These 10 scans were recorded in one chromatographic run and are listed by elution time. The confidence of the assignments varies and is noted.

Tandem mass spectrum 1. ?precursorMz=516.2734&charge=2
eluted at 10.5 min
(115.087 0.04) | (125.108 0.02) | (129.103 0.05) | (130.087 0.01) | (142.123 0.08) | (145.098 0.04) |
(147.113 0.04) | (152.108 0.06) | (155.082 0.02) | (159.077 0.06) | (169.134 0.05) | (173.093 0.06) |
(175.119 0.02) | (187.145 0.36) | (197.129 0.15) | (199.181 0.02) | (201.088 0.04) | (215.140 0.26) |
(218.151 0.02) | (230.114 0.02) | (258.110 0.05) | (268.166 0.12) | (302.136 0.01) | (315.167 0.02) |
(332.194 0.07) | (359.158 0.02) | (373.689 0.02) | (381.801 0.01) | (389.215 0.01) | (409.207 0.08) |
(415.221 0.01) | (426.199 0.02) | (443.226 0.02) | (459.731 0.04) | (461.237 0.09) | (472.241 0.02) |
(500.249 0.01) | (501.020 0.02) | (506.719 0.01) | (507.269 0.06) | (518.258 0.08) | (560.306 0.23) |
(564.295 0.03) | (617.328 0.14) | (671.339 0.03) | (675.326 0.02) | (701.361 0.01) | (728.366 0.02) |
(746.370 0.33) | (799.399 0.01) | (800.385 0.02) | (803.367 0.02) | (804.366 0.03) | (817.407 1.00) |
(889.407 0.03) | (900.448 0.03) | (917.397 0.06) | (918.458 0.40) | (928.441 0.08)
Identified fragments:
129.10	y1-H2O
130.09	y1-NH3
145.10	int(TA-CO)
147.11	y1
155.08	int(TA-H2O)
173.09	int(TA)
187.15	a2
197.13	b2-H2O
201.09	int(AE)
215.14	b2
218.15	y2
268.17	b3-H2O
302.14	int(TAE)
315.17	y3-NH3
332.19	y3
373.69	y6^2
409.21	y7^2
415.22	b4
459.73	y8^2
500.25	y4-H2O
507.27	precursor-H2O^2
518.26	y4
617.33	y5
728.37	y6-H2O
746.37	y6
799.40	y7-H2O
800.39	y7-NH3
817.41	y7
900.45	y8-H2O
918.46	y8
Candidate peptides:
1. LTAEVE(cam)NAK - 65%
2. LTAE(cam)VENAK - 10%
Observed mass: 1030.532 Da

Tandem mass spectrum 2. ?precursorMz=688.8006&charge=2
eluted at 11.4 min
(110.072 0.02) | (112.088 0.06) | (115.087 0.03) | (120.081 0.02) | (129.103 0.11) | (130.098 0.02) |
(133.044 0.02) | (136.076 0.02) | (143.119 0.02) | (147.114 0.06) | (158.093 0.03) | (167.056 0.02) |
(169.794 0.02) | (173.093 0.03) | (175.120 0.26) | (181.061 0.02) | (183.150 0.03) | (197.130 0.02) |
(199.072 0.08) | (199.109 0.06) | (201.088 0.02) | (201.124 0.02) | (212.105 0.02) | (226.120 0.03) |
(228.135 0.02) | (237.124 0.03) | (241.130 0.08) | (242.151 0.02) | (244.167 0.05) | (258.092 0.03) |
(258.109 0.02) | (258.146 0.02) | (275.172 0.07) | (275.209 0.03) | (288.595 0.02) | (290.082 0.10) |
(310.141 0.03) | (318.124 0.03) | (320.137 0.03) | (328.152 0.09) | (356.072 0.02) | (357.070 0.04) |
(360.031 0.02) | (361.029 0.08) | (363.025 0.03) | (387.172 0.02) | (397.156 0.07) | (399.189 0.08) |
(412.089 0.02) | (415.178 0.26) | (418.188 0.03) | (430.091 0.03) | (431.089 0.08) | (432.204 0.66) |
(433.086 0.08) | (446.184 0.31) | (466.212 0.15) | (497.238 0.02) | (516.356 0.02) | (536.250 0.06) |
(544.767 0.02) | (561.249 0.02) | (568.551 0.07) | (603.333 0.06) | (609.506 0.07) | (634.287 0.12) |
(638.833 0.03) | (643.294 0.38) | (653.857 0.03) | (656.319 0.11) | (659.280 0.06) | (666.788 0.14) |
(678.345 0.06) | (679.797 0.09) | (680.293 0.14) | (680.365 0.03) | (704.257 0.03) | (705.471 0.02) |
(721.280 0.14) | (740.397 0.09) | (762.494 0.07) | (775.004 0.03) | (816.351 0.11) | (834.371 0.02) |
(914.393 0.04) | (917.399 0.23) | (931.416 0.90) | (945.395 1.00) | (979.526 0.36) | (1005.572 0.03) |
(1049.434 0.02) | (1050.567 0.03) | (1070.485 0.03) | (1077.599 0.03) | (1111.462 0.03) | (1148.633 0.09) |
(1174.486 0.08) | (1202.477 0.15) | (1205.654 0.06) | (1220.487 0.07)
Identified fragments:
112.09	immonium R-NH3
133.04	immonium C(cam)
158.09	y1-NH3
175.12	y1
258.09	int(PC(cam))
290.08	b2
318.12	y2-NH3
415.18	y3-NH3
418.19	a3
432.20	y3
446.18	b3
466.21	y7^2
561.25	y4
656.32	b5
679.80	precursor-H2O^2
680.29	precursor-NH3^2
704.26	y5-NH3
721.28	y5
816.35	b6
834.37	y6
914.39	y7-NH3
917.40	a7
931.42	y7
945.40	b7
1070.49	y8-NH3
1174.49	a9
1202.48	b9
Candidate peptides:
1. (fo)-C(cam)TRPIC(cam)EPC(cam)R - 90%
Bond coverage: 7 of 9
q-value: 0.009
Observed mass: 1375.587 Da
Order not fixed by the main ion series: C1-T2, P8-C9

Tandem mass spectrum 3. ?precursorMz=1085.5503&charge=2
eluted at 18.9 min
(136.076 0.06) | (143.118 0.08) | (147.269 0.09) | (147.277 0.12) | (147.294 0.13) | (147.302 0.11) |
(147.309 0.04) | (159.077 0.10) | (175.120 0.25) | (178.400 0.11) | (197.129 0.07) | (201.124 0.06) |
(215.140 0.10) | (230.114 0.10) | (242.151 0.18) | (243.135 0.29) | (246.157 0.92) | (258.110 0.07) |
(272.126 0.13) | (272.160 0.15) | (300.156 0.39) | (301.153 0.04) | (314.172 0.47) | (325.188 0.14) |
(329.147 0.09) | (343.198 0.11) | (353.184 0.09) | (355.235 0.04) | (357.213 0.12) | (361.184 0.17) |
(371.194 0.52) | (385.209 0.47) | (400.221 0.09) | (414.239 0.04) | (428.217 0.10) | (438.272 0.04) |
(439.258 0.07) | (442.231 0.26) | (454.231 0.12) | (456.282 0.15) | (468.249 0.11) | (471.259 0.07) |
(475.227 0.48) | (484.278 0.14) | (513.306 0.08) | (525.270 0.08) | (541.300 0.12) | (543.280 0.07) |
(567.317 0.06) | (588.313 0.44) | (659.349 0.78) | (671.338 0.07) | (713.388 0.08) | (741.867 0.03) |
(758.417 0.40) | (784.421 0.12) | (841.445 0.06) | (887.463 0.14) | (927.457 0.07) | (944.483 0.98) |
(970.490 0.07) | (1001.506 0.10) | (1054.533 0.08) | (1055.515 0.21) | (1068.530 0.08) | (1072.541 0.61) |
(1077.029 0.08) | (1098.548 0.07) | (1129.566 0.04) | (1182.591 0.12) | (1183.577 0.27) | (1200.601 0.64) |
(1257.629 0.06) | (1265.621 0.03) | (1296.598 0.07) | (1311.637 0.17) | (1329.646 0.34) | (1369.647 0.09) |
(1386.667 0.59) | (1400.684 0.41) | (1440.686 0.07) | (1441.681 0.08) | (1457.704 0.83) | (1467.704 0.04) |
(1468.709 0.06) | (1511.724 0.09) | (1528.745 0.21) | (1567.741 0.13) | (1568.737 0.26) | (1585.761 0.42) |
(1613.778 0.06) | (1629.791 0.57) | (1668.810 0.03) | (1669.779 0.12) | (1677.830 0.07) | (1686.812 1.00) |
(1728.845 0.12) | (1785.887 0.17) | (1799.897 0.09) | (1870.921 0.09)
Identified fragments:
175.12	y1
201.12	int(VT)
215.14	a2
230.11	int(TQ)
242.15	int(AAV)
243.14	b2
246.16	y2
258.11	int(AE(cam))
272.13	int(EAA)
272.16	int(AVT)
300.16	int(EVA)
301.15	int(TQA)
314.17	b3
343.20	int(AAVT)
357.21	a4
361.18	y3
371.19	int(EAAV)
385.21	b4
400.22	int(AVTQ)
456.28	a5
475.23	y4
484.28	b5
567.32	b6-H2O
588.31	y5
659.35	y6
713.39	b7
758.42	y7
784.42	b8
887.46	y8
927.46	y9-NH3
944.48	y9
970.49	b9
1054.53	y10-H2O
1055.52	y10-NH3
1072.54	y10
1077.03	precursor-NH3^2
1098.55	b10
1182.59	y11-H2O
1183.58	y11-NH3
1200.60	y11
1265.62	b12-H2O
1369.65	y12-NH3
1386.67	y12
1440.69	y13-NH3
1441.68	y13-NH3+i
1457.70	y13
1567.74	y14-H2O
1568.74	y14-NH3
1585.76	y14
1668.81	y15-H2O
1669.78	y15-NH3
1686.81	y15
1785.89	y16
Candidate peptides:
1. LEAAVTQAE(cam)QQGEVALNDAR - 70%
Observed mass: 2169.086 Da

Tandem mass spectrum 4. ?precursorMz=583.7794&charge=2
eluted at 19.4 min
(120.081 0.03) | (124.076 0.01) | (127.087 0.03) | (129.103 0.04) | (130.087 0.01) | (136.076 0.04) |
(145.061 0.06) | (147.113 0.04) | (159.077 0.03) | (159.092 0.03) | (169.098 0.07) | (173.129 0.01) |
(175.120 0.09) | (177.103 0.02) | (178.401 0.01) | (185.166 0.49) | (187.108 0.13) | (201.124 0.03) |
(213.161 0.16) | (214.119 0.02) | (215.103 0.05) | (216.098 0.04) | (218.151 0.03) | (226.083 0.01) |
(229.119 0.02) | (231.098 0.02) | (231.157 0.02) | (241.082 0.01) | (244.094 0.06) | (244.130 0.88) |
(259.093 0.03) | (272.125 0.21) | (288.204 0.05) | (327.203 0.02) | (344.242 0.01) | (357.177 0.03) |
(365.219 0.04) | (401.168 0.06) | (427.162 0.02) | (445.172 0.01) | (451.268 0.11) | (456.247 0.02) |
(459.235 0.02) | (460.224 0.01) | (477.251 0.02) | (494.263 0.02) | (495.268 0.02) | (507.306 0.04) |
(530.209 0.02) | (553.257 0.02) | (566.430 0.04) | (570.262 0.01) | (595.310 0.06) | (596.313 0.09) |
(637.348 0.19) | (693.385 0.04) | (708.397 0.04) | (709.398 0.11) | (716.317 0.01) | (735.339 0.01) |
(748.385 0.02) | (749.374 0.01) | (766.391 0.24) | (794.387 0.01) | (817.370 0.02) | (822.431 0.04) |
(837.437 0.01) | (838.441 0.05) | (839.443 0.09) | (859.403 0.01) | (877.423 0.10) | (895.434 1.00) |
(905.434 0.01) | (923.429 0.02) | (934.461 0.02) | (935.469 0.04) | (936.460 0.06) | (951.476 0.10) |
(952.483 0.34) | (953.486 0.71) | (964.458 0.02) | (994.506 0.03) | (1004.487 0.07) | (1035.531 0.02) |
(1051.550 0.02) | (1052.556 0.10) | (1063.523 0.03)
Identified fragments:
136.08	immonium Y
145.06	a1
159.09	immonium W
175.12	y1
201.12	int(VE-CO)
229.12	int(VE)
231.10	int(EE-CO)
241.08	int(EE-H2O)
244.13	a2
259.09	int(EE)
272.13	b2
288.20	y2
401.17	b3
427.16	int(EEW-H2O)
445.17	int(EEW)
451.27	y3
530.21	b4
637.35	y4
748.39	y5-H2O
766.39	y5
877.42	y6-H2O
895.43	y6
994.51	y7
Candidate peptides:
1. D(cam)VEEWYIR - 45%
2. (cam)-DVEEWYIR - 40%
Observed mass: 1165.544 Da

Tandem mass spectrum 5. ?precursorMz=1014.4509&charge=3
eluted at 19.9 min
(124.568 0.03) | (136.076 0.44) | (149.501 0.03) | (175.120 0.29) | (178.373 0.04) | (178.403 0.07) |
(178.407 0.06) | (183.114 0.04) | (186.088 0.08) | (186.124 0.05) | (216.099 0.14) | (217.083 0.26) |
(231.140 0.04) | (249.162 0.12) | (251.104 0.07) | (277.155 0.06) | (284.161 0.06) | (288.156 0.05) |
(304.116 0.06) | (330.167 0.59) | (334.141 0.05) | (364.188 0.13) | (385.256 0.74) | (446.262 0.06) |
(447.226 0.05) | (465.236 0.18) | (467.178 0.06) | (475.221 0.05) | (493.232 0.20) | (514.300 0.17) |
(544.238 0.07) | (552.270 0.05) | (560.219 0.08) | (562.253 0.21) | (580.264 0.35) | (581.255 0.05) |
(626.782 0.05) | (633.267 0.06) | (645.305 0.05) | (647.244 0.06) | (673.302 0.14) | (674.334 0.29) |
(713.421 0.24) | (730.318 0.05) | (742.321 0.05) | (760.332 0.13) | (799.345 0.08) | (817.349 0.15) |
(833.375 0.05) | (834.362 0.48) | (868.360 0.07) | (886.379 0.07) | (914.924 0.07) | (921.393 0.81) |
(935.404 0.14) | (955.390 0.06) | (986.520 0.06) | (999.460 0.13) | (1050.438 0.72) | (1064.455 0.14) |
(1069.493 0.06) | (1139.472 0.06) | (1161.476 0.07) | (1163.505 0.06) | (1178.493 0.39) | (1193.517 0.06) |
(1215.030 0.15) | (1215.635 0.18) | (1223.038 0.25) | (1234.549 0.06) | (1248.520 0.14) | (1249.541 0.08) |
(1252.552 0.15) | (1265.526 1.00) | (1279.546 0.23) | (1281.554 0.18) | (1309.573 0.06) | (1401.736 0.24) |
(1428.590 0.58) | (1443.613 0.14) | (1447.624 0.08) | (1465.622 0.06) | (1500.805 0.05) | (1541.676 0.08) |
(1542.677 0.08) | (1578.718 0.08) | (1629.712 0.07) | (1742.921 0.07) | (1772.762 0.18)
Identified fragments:
136.08	immonium Y
175.12	y1
217.08	b2
288.16	int(SSL)
330.17	b3
364.19	int(LYS)
385.26	y3
465.24	a4
475.22	b4-H2O
493.23	b4
514.30	y4
552.27	a5
560.22	int(PSSC(cam)Q)
562.25	b5-H2O
580.26	b5
673.30	int(PSSC(cam)QL)
674.33	y5
833.38	b8-H2O
834.36	y6
935.40	y7
1064.46	y8
1139.47	b10
1234.55	b11-H2O
1252.55	b11
1279.55	y10
1309.57	b12
1465.62	b14-H2O
1578.72	b15-H2O
Candidate peptides:
1. TDLYSPSSC(cam)QLGSSLYSQETC(cam)C(cam)EPIR picked at isotope +3 - 98%
Bond coverage: 15 of 25
Observed mass: 3040.331 Da (M+3 peak)
Order not fixed by the main ion series: T1-D2, P6-Q10, S13-Y16, S17-Q18, P24-I25

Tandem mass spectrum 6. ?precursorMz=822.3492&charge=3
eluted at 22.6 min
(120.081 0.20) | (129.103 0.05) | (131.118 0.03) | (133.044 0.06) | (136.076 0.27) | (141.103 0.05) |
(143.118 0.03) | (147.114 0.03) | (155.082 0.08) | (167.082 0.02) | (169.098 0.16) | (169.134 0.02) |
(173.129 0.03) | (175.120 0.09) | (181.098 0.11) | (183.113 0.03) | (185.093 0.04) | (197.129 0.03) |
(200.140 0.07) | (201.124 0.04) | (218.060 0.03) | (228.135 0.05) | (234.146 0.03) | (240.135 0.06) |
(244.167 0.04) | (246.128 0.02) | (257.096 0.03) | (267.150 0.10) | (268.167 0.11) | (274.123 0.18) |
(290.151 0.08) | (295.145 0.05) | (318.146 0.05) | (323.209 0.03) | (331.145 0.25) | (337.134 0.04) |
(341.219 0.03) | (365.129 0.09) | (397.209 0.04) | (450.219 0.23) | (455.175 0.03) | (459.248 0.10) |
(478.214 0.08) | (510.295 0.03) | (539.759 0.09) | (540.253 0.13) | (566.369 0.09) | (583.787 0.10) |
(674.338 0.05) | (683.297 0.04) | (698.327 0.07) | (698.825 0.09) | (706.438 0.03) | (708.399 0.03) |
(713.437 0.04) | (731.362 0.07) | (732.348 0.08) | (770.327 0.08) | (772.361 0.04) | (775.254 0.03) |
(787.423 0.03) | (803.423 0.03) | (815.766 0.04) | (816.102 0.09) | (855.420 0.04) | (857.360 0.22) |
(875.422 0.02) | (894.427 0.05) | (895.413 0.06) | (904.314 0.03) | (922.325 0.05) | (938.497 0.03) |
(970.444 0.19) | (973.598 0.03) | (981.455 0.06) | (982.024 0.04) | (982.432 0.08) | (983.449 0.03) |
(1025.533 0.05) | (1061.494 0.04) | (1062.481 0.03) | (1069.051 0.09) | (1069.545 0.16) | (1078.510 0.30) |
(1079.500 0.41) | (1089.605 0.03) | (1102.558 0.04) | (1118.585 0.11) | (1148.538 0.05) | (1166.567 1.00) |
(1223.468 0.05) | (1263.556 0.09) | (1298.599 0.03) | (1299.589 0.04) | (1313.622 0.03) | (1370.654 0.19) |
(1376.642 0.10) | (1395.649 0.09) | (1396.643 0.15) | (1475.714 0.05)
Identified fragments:
120.08	immonium F
133.04	immonium C(cam)
136.08	immonium Y
175.12	y1
267.15	a2
295.15	b2
318.15	int(PGY)
455.18	b3
459.25	y3
540.25	y9^2
698.83	y12^2
732.35	y6
772.36	y13^2
895.41	y7
904.31	b7-H2O
922.33	b7
982.43	y8
1061.49	y9-H2O
1062.48	y9-NH3
1079.50	y9
1223.47	b10
1299.59	y11
1396.64	y12
Candidate peptides:
1. FFC(cam)C(cam)GSYFPGYPSYGTN(deam)FHR - 55%
Observed mass: 2464.026 Da

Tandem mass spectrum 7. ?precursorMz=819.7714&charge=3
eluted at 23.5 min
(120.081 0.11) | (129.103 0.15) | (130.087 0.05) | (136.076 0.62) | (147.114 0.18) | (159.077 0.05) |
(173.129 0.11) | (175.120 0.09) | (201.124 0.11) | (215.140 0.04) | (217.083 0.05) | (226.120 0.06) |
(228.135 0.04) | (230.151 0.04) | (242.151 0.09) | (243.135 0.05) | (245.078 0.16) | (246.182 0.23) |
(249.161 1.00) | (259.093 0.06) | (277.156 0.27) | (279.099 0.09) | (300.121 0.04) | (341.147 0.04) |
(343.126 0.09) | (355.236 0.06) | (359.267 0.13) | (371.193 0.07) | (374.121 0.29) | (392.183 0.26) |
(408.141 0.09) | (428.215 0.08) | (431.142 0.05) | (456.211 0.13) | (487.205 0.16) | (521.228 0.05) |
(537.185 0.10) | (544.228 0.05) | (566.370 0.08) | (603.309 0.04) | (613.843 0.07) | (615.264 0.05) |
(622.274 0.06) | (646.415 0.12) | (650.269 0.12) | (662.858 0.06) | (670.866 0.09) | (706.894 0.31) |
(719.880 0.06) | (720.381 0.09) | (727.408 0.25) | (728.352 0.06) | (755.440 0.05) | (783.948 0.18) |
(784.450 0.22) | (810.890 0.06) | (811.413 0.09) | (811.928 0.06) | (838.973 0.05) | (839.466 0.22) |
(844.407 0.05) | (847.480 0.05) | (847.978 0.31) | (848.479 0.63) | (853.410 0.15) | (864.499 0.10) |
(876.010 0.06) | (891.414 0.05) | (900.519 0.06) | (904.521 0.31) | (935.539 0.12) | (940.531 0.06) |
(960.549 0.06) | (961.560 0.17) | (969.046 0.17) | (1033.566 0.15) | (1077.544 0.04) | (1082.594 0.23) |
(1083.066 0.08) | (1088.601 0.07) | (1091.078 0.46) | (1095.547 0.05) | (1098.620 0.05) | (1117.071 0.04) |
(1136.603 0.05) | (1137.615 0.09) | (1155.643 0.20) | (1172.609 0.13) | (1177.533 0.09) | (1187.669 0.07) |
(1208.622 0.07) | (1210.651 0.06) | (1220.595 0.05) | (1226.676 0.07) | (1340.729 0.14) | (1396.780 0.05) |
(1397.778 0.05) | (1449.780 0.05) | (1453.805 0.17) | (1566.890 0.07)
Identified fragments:
129.10	y1-H2O
130.09	y1-NH3
136.08	immonium Y
147.11	y1
173.13	int(IS-CO)
201.12	int(IS)
215.14	int(EI-CO)
217.08	int(DT)
228.14	int(LN)
242.15	int(IQ)
243.14	int(EI)
245.08	int(DE)
246.18	y2
249.16	a2
259.09	int(EE)
277.16	b2
279.10	int(YD)
355.24	int(IQI)
359.27	y3
371.19	int(EIQ)
374.12	int(DEE)
392.18	b3
408.14	int(YDE)
487.21	int(DEEI)
521.23	b4
537.19	int(YDEE)
613.84	y11^2
622.27	a5
646.42	y6
650.27	b5
670.87	y12^2
727.41	y13^2
783.95	y14^2
784.45	y14^2+i
838.97	y15-H2O^2
839.47	y15-NH3^2
847.98	y15^2
848.48	y8
891.41	b7
904.52	y16^2
961.56	y9
969.05	y17^2
1033.57	y18^2
1091.08	y19^2
1155.64	y10
1172.61	y20^2
1226.68	y11
1340.73	y12
1453.81	y13
1566.89	y14
Candidate peptides:
1. LYDEEIQILNAH(cam)ISDTSVIVK - 75%
Observed mass: 2456.292 Da

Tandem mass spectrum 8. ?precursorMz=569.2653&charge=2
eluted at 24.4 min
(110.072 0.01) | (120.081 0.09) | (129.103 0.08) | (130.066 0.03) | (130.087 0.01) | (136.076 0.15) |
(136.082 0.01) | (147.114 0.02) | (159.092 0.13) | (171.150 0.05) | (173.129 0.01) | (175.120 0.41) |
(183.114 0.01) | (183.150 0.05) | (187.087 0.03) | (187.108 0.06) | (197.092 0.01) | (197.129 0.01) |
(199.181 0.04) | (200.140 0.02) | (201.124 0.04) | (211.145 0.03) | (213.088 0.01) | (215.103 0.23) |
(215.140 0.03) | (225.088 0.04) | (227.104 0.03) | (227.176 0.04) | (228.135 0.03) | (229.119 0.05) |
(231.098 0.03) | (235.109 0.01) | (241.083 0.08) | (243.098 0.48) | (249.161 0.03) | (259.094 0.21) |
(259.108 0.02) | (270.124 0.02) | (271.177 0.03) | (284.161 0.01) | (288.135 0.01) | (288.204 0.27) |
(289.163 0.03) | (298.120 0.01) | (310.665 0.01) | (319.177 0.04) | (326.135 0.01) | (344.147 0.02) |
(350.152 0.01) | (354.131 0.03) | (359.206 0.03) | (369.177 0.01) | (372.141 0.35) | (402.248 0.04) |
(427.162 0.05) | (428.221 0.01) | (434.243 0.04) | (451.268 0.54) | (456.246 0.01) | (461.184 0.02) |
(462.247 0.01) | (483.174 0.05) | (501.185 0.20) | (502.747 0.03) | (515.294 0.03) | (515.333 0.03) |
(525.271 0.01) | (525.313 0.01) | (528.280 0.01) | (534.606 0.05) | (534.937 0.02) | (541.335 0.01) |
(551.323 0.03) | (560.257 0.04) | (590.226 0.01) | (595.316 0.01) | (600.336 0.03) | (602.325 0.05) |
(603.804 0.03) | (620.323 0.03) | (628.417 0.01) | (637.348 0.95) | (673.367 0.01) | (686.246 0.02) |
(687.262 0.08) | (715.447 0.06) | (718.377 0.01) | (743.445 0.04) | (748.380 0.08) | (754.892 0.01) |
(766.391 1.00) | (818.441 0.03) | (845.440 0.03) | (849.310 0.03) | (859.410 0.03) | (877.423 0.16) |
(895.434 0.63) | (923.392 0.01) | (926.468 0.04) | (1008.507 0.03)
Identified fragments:
136.08	immonium Y
159.09	immonium W
175.12	y1
201.12	int(VE-CO)
215.10	a2
225.09	b2-H2O
229.12	int(VE)
231.10	int(EE-CO)
241.08	int(EE-H2O)
243.10	b2
259.09	int(EE)
271.18	y2-NH3
288.20	y2
310.67	y4-NH3^2
319.18	y4^2
344.15	a3
350.15	int(WY)
354.13	b3-H2O
372.14	b3
434.24	y3-NH3
451.27	y3
483.17	b4-H2O
501.19	b4
560.26	precursor-H2O^2
620.32	y4-NH3
637.35	y4
687.26	b5
748.38	y5-H2O
766.39	y5
877.42	y6-H2O
895.43	y6
Candidate peptides:
1. (fo)-DVEEWYIR - 85%
Bond coverage: 6 of 7
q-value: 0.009
Observed mass: 1136.516 Da
Order not fixed by the main ion series: D1-V2

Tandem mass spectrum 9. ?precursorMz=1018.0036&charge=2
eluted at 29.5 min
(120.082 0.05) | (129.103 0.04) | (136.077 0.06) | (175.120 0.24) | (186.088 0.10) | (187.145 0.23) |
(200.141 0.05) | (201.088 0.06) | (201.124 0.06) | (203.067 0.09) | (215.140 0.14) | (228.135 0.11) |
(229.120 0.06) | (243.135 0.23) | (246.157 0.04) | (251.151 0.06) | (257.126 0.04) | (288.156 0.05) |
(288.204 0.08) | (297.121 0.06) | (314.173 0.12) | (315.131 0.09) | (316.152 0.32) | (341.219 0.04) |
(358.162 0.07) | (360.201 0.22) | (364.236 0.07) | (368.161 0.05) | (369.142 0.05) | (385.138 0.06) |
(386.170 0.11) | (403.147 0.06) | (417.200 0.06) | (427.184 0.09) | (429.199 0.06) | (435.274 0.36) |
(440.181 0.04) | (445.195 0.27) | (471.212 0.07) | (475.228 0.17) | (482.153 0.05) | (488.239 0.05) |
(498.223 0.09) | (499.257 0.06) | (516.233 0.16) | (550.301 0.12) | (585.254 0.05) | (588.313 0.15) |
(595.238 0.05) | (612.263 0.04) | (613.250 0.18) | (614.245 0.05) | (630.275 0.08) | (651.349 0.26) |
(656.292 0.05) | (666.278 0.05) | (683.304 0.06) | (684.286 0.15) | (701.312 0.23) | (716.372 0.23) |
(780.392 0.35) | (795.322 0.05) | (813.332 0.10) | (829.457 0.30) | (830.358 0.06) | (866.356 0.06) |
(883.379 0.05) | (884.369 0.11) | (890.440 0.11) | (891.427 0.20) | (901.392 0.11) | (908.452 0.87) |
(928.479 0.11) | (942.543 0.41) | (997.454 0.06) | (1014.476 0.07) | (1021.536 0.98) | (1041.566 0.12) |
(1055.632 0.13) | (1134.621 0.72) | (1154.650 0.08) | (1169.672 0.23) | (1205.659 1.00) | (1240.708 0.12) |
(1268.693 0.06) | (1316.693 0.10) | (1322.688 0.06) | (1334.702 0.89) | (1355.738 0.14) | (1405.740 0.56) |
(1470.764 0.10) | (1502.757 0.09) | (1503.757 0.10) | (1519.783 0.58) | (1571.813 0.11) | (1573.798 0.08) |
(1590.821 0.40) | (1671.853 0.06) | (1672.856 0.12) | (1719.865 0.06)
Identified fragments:
120.08	immonium F
175.12	y1
186.09	int(AN)
201.09	int(EA)
201.12	int(DL-CO)
203.07	b2
215.14	int(LE-CO)
229.12	int(DL)
243.14	int(LE)
257.13	int(ANA)
288.16	a3
288.20	y2
297.12	int(EAN-H2O)
314.17	int(LEA)
315.13	int(EAN)
316.15	b3
358.16	int(DLE)
386.17	int(EANA)
417.20	a4
427.18	b4-H2O
429.20	int(DLEA)
435.27	y3
445.20	b4
488.24	a5
498.22	b5-H2O
516.23	b5
550.30	y4
612.26	b6-H2O
613.25	b6-NH3
630.28	b6
651.35	y5
683.30	b7-H2O
684.29	b7-NH3
701.31	b7
780.39	y6
813.33	b8-NH3
830.36	b8
883.38	b9-H2O
884.37	b9-NH3
890.44	y7-H2O
891.43	y7-NH3
901.39	b9
908.45	y7
997.45	b10-NH3
1014.48	b10
1021.54	y8
1134.62	y9
1205.66	y10
1316.69	y11-H2O
1334.70	y11
1405.74	y12
1502.76	y13-NH3
1503.76	y13-NH3+i
1519.78	y13
1573.80	y14-NH3
1590.82	y14
1719.87	y15
Candidate peptides:
1. SDLEANAEALIQETDFLR - 75%
Observed mass: 2033.993 Da

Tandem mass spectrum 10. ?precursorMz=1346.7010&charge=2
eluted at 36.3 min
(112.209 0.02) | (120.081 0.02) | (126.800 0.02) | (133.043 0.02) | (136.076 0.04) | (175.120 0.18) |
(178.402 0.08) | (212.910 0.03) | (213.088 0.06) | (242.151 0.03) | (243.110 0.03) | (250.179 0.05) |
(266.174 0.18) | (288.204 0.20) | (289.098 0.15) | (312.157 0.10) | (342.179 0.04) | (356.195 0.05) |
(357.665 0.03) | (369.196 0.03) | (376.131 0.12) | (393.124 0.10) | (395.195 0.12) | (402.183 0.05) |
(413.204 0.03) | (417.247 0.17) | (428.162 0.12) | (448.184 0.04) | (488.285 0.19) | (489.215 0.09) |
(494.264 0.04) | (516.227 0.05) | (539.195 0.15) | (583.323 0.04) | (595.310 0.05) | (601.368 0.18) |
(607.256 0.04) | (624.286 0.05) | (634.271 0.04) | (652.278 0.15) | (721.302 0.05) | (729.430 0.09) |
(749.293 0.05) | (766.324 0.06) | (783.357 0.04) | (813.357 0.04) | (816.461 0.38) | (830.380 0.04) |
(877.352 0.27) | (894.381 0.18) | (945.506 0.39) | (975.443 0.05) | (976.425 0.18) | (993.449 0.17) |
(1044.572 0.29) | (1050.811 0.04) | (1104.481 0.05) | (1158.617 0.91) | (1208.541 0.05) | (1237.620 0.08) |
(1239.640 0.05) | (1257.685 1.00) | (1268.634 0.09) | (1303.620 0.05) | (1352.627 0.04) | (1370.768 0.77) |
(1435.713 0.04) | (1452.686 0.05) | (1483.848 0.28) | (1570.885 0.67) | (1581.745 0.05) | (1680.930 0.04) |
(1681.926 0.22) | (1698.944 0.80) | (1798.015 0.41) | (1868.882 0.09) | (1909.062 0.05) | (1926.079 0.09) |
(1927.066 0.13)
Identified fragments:
133.04	immonium C(cam)
136.08	immonium Y
175.12	y1
242.15	int(QL)
243.11	int(NQ)
288.20	y2
289.10	int(C(cam)Q)
342.18	int(NQV)
356.20	int(QLN)
376.13	int(SC(cam)Q)
393.12	b3-H2O
402.18	int(C(cam)QL)
417.25	y3
488.29	y4
489.22	int(SC(cam)QL)
516.23	int(C(cam)QLN)
539.20	b4
601.37	y5
624.29	a5
634.27	b5-H2O
652.28	b5
729.43	y6
749.29	b6-NH3
766.32	b6
816.46	y7
877.35	b7-NH3
894.38	b7
945.51	y8
975.44	b8-H2O
976.43	b8-NH3
993.45	b8
1044.57	y9
1104.48	b9-NH3
1158.62	y10
1208.54	b10
1257.69	y11
1303.62	b11-H2O
1370.77	y12
1483.85	y13
1570.89	y14
1680.93	y15-H2O
1681.93	y15-NH3
1698.94	y15
1798.02	y16
1909.06	y17-NH3
1926.08	y17
1927.07	y17+i
Candidate peptides:
1. YSC(cam)QLNQVQSLIVNVESQLAEIR picked at isotope +1 - 99%
Bond coverage: 19 of 22
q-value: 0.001
Observed mass: 2691.387 Da (M+1 peak)
Order not fixed by the main ion series: Y1-Q4

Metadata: Digested with trypsin. Instrument used: Orbitrap Fusion Lumos. Fragmentation used: HCD.